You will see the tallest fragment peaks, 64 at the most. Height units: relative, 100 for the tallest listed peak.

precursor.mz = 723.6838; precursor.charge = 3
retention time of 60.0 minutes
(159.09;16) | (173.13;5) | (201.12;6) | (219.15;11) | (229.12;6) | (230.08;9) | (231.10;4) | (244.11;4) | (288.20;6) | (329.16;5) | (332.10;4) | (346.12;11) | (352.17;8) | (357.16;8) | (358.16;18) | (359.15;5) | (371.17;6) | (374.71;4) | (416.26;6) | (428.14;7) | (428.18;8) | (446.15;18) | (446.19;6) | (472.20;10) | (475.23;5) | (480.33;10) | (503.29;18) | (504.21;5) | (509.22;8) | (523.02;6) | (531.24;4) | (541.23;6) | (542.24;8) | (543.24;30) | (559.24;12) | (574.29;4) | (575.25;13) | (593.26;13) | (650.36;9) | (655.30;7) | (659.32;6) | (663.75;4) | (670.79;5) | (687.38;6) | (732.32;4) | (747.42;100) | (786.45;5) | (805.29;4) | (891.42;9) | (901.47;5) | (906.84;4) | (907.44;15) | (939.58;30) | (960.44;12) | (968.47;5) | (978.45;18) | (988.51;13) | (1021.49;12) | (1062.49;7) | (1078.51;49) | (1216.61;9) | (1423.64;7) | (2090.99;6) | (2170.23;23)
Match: FVKAGSDGESIGNC(cam)PFSQRL 99%
Share of listed intensity explained: 39%
Backbone bonds with an ion: 10 of 19
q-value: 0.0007
Protein: Chloride intracellular channel protein 4 (CLIC4, Q9Y696)
Location: 22-41
Fragment ions:
(159.09;16) none | (173.13;5) none | (201.12;6) none | (219.15;11) a2 | (229.12;6) none | (230.08;9) none | (231.10;4) none | (244.11;4) none | (288.20;6) y2 | (329.16;5) none | (332.10;4) int GNC(cam) | (346.12;11) none | (352.17;8) none | (357.16;8) none | (358.16;18) none | (359.15;5) none | (371.17;6) none | (374.71;4) none | (416.26;6) y3 | (428.14;7) none | (428.18;8) none | (446.15;18) none | (446.19;6) none | (472.20;10) none | (475.23;5) none | (480.33;10) none | (503.29;18) b5 | (504.21;5) none | (509.22;8) none | (523.02;6) none | (531.24;4) y9-17^2 | (541.23;6) none | (542.24;8) none | (543.24;30) none | (559.24;12) none | (574.29;4) none | (575.25;13) none | (593.26;13) none | (650.36;9) y5 | (655.30;7) none | (659.32;6) none | (663.75;4) none | (670.79;5) none | (687.38;6) none | (732.32;4) none | (747.42;100) y6 | (786.45;5) none | (805.29;4) none | (891.42;9) b9 | (901.47;5) none | (906.84;4) none | (907.44;15) y7 | (939.58;30) none | (960.44;12) b10-18 | (968.47;5) none | (978.45;18) b10 | (988.51;13) none | (1021.49;12) y8 | (1062.49;7) none | (1078.51;49) y9 | (1216.61;9) none | (1423.64;7) none | (2090.99;6) none | (2170.23;23) none
Likely co-fragmented peptide: TEDLSDVLVRQGD [z=2] - b2 231.10, b3 346.12, y4 475.23, y6 687.38, y7 786.45, y8 901.47, y9 988.51

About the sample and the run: The sample material stems from Homo sapiens. Conditions of this sample: strain: Fibro-iPSC; material: cells; treatment: untreated; extract: MHC class I immunoprecipitation (W6/32). Which protease was used? None; the peptides were measured undigested. Acquisition instrument: Q Exactive HF.